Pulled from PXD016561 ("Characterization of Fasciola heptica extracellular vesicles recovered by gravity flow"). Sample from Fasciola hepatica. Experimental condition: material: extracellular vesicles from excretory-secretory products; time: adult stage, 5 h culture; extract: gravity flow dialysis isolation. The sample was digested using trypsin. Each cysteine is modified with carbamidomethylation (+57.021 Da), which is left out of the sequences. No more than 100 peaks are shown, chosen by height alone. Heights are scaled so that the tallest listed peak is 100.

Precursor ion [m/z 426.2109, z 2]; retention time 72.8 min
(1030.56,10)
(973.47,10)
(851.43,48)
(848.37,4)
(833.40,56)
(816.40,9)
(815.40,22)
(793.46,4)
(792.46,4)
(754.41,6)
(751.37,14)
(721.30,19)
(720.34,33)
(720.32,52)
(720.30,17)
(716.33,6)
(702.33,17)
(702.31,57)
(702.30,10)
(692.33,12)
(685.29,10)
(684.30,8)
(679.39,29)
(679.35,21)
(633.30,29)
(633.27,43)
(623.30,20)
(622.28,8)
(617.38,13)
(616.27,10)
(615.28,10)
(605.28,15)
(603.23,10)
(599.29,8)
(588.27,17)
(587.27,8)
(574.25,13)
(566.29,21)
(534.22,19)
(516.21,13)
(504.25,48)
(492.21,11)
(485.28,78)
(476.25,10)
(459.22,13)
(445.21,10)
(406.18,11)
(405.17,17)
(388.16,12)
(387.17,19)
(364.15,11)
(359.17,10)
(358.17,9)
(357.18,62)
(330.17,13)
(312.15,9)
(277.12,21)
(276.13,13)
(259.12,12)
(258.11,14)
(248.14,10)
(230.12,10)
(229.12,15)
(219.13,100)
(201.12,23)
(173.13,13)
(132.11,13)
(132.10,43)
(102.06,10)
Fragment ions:
m/z 132.10: y1 +L
m/z 219.13: y2 +S
m/z 623.30: y5 +QFE
m/z 229.12: b2 +VE
m/z 357.18: b3 +Q
m/z 504.25: b4 +F
m/z 633.27: b5 +E
m/z 720.32: b6 +S
m/z 330.17: y3-H2O
m/z 605.28: y5-H2O
m/z 615.28: b5-H2O
m/z 616.27: b5-NH3
m/z 702.31: b6-H2O
m/z 201.12: a2
m/z 476.25: a4
m/z 387.17: internal-EQF-H2O
m/z 405.17: internal-EQF
m/z 492.21: internal-QFES
Call: VEQFESL (very likely)
Modified residues: none
Elemental formula: C38H58N8O14
Calculated mass: 850.4072 Da
Precursor error: -0.0 ppm
Bonds covered: 5 of 6
Protein: Merlin/moesin/ezrin/radixin (D915_005937, A0A4E0RBC1)
Residues: 466-472
Protein's organism: Fasciola hepatica
Observed mass: 850.407 Da
Stretches of unproven order: V1-E2